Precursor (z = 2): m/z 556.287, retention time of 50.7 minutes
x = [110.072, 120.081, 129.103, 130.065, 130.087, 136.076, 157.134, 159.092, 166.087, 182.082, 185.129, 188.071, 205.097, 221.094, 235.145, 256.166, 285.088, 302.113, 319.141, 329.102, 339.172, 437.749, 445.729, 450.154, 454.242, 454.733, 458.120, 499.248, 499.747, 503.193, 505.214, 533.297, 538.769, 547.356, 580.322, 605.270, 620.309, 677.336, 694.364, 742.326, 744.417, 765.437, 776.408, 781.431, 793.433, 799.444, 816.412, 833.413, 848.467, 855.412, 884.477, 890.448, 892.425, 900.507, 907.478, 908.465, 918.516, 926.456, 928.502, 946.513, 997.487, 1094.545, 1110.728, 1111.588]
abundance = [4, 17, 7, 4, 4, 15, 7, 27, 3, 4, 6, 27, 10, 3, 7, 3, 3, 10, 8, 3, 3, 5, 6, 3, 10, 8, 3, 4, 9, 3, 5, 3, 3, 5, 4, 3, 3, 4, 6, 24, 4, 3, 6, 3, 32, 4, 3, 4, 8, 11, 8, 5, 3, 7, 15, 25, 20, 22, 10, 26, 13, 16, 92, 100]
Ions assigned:
b7 793.43
imm. W 159.09
b8 907.48
b8++ 454.24
y1 205.10
y2-NH3 302.11
y2 319.14
b7-NH3 776.41
b6 694.36
b8-NH3++ 445.73
b8-NH3 890.45
imm. H 110.07
b6-NH3 677.34
b5 580.32
a7 765.44
b6-NH3++ 339.17
Best candidate: KSHNLNVNW (99%)
Mods: none | Elemental formula: C49H74N16O14 | Theoretical neutral mass: 1110.5570 Da | Explained intensity: 21% | Bonds covered: 4 of 8 | From protein: Regulator of MON1-CCZ1 complex (RMC1, Q96DM3) | Position in protein: 148-156

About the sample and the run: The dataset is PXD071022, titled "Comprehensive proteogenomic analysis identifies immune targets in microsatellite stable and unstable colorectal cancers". The sample under study is from Homo sapiens. Conditions of this sample: material: primary tumor tissue (colon); clinical group: colorectal adenocarcinoma; extract: HLA class I peptides (W6/32 immunoprecipitation). Undigested sample; no protease applied. Measurements were performed with Orbitrap Ascend as the instrument.